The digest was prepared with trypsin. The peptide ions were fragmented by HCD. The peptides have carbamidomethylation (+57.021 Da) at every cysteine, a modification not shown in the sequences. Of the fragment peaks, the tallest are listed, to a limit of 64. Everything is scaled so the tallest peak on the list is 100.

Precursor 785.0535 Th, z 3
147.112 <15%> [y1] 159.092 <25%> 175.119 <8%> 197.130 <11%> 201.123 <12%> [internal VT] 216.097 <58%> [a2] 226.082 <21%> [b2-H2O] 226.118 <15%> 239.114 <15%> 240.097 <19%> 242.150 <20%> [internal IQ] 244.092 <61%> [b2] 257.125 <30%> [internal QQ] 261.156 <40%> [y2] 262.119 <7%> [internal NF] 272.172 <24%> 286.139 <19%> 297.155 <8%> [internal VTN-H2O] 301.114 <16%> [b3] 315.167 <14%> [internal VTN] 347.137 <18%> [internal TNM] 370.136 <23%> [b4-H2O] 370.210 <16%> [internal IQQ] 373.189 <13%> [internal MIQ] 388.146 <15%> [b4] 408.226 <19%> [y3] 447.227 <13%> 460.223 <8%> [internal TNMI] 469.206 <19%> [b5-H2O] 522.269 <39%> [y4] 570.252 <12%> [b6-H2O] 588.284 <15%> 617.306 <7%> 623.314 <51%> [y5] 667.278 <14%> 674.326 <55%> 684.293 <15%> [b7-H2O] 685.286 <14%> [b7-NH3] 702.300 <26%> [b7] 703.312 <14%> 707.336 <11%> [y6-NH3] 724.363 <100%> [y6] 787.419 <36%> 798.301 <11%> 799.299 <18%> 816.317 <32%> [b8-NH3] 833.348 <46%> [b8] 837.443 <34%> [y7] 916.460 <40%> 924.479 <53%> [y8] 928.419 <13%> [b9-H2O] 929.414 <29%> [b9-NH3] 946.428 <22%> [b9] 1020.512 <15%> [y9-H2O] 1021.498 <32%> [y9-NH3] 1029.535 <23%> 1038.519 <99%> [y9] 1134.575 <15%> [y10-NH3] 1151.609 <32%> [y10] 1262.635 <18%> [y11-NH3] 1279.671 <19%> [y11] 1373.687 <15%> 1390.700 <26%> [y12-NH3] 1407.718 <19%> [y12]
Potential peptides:
1. NEGSVTNMIQQLNSLTTNFNK	0.99
Chemical formula: C98H161N29O36S | Intensity explained: 75% | Residues whose order the peaks leave open: N1-E2, V5-N7